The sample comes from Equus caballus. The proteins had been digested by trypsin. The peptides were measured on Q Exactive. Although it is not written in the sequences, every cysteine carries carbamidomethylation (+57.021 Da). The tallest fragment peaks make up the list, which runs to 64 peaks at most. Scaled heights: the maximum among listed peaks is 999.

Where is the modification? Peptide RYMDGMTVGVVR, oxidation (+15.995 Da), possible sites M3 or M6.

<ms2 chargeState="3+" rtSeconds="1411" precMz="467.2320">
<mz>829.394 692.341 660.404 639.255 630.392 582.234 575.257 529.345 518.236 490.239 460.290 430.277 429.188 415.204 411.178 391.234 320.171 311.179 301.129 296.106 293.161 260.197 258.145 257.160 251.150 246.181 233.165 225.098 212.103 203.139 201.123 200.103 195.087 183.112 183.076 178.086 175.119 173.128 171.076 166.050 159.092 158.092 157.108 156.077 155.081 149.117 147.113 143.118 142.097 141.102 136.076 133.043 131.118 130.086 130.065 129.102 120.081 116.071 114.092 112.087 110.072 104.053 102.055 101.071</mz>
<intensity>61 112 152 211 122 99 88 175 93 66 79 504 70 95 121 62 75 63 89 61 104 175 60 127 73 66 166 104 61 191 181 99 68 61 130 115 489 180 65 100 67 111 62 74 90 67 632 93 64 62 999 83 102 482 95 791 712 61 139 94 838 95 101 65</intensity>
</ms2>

Site = M3; peptide = RYM[Oxidation]DGMTVGVVR. b4+ at 582.234 and b5+ at 639.255 will fit M3 but will not fit M6.

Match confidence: secure
Peak assignments: 175.12 is y1+ +R, 430.28 is y4+ +GVV, 529.35 is y5+ +V, 630.39 is y6+ +T, 320.17 is b2+ +RY, 582.23 is b4+ +M[Oxidation]D, 639.26 is b5+ +G, 157.11 is y1-H2O+, 158.09 is y1-NH3+, 257.16 is y2-NH3+, 518.24 is b4-CH4SO+, 575.26 is b5-CH4SO+, 258.15 is internal TVG, 104.05 is imm M, 112.09 is imm R-NH3, 136.08 is imm Y